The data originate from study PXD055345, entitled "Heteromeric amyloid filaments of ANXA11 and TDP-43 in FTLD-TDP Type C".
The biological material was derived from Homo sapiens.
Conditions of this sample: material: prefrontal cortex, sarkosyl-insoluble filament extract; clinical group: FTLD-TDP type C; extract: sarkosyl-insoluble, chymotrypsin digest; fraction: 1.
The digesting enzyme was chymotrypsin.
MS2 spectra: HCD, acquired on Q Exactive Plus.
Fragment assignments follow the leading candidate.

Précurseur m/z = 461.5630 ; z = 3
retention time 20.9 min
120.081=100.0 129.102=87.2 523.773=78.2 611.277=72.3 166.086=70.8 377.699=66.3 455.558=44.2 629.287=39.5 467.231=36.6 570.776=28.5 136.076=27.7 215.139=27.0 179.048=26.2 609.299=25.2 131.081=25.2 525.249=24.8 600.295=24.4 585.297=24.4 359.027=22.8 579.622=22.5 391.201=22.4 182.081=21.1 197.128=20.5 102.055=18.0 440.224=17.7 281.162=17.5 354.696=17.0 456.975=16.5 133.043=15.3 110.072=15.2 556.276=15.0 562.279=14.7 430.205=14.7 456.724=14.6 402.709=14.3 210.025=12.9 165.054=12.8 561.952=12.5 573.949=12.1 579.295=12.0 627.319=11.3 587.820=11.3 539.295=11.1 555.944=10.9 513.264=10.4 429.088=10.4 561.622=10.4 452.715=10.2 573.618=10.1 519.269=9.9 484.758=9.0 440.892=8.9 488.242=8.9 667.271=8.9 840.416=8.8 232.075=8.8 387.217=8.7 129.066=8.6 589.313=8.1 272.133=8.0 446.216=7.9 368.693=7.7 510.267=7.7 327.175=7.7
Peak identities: 120.081 imm F, 611.277 b5-H2O, 166.086 y1, 377.699 y6^2, 455.558 parent-H2O^3, 629.287 b5, 570.776 y9^2, 215.139 a2, 609.299 b10^2, 525.249 y4, 600.295 b10-H2O^2, 102.055 a1, 133.043 imm C(cam), 627.319 y10^2, 513.264 y8^2, 484.758 b8-H2O^2, 840.416 b7-H2O, 232.075 C(cam)A internal, 272.133 DR internal, 368.693 y6-H2O^2, 327.175 y5^2
Interpretation: EIDRDTKKC(cam)AF
Probability correct: 99%
PTMs: carbamidomethylation on C9 | Elemental formula: C58H95N17O20S | Error: +0.8 ppm | Share of listed intensity explained: 44% | Cleavages seen: 7 of 10 | Protein match: Fascin (FSCN1, Q16658) | Residues: 297-307 | Taxon: Homo sapiens | Precursor neutral mass: 1381.667 Da | Order not fixed by the main ion series: R4-D5, K8-A10